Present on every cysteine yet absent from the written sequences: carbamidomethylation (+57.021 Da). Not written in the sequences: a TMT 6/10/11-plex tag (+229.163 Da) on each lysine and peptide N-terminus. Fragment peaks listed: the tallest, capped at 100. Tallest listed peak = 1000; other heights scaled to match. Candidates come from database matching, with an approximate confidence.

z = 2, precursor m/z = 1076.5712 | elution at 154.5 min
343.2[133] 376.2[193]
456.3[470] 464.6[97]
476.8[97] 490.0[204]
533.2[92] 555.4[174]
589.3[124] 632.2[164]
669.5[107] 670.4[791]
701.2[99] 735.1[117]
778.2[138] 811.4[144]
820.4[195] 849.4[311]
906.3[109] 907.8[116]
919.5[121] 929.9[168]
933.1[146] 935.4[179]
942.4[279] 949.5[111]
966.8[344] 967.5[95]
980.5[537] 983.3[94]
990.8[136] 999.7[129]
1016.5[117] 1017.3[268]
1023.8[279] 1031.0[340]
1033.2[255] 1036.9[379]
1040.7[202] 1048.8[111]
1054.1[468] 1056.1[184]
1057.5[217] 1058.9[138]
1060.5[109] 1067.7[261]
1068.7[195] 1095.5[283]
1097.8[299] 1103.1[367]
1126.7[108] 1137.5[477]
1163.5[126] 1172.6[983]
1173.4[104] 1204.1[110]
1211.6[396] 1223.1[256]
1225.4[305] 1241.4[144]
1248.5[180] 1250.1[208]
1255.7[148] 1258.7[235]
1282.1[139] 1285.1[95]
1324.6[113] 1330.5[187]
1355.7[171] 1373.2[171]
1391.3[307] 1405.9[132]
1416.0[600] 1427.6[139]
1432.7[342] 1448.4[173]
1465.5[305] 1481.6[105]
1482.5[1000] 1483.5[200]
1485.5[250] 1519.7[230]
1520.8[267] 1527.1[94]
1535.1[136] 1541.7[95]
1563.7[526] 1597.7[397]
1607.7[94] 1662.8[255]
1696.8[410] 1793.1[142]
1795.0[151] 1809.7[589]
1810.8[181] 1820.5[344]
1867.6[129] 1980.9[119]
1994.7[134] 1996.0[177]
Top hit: ILVDNLCDMEMVNK
Estimated confidence: 0.90
Could also be: none found
Error: +6.3 ppm; Species: Homo sapiens; Measured neutral mass: 2151.128 Da; Order not shown by the fragments: N5-L6
Peak labels: 343.2 [b_1]; 376.2 [y_1]; 456.3 [b_2]; 555.4 [b_3]; 589.3 [y_3]; 670.4 [b_4]; 849.4 [y_5]; 980.5 [y_6]; 1057.5 [b_7]; 1067.7 [prec-18^2]; 1095.5 [y_7]; 1172.6 [b_8]; 1173.4 [b_8 isotope]; 1255.7 [y_8]; 1432.7 [b_10]; 1482.5 [y_10]; 1483.5 [y_10 isotope]; 1563.7 [b_11]; 1597.7 [y_11]; 1662.8 [b_12]; 1696.8 [y_12]; 1809.7 [y_13]; 1810.8 [y_13 isotope]

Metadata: Sample origin: Homo sapiens. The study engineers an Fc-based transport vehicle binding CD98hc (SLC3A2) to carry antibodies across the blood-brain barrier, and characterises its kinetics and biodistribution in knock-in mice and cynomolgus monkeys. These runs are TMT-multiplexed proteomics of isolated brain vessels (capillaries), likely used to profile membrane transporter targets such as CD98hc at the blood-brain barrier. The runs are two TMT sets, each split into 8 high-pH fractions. Peptides were produced with trypsin as the protease. The mass spectrometer used was Orbitrap Fusion, with CID as the fragmentation method. Fragment masses are of low resolution, good to about 0.5 m/z.